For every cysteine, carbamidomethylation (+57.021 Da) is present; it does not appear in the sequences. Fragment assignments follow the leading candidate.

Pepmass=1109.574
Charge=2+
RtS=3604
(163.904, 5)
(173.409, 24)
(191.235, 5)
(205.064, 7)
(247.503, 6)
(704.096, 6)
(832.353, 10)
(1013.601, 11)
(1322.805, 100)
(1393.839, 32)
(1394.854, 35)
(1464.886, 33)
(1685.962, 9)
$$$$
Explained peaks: [(1013.601, "y9"), (1322.805, "y12 +PLV"), (1393.839, "y13 +A"), (1464.886, "y14 +A"), (205.064, "b2 +GM(ox)"), (832.353, "b9-CH4SO"), (1394.854, "y13 M+1")]
ID: GM(ox)VDDGYAAPLVIAVIEELAR, probability 90%
Modified residues: oxidation on M2; Calculated mass: 2217.1351 Da; Cleavages seen: 5 of 20; Protein's organism: Ferrimicrobium acidiphilum; Observed mass: 2217.133 Da

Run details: The sample comes from Ferrimicrobium acidiphilum DSM 19497. Sample details: strain: DSM 19497; material: cells. The enzyme used for digestion was trypsin. Data were collected with HCD fragmentation on Orbitrap Fusion.